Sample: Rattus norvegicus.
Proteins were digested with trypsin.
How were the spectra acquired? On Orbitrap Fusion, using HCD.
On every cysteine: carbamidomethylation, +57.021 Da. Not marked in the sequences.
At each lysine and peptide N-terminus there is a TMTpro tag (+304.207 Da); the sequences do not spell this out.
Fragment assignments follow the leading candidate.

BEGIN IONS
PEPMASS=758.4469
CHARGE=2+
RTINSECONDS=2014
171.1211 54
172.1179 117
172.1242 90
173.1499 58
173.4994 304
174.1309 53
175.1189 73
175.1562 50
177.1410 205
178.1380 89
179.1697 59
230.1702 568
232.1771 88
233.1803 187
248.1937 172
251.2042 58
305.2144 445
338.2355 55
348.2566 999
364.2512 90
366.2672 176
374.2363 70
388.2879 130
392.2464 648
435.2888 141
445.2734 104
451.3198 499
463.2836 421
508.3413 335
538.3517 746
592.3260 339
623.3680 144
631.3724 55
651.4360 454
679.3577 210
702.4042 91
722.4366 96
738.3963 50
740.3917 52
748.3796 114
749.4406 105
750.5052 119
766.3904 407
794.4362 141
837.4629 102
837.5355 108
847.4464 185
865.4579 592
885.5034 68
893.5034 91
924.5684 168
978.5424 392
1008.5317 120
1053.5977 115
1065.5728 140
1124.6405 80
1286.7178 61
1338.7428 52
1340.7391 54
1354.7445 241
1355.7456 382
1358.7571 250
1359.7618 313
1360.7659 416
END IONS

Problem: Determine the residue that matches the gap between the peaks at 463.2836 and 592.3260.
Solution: For a gap of 129.0424, the match is glutamate (E), with residue mass 129.0426.

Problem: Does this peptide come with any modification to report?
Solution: No.

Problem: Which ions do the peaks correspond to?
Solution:
- y1+, 451.32
- y2+, 538.35
- y3+, 651.44
- y4+, 750.51
- y5+, 837.54
- y6+, 924.57
- y8+, 1124.64
- b1+, 392.25
- b2+, 463.28
- b3+, 592.33
- b4+, 679.36
- b5+, 766.39
- b6+, 865.46
- b7+, 978.54
- b8+, 1065.57
- b2-H2O+, 445.27
- b5-H2O+, 748.38
- b6-H2O+, 847.45
- a1+, 364.25
- a2+, 435.29
- a5+, 738.40
- a6+, 837.46
- parent-H2O++, 749.44
- cleaved tag, 305.21

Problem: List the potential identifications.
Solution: SAESSVISK, probability 0.99

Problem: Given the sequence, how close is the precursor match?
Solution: We calculate m/z 758.4473, so the error is -0.6 ppm.

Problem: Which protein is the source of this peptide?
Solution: Transcriptional regulator ATRX (Atrx, A0A8I6GFB1), residues 783 to 791.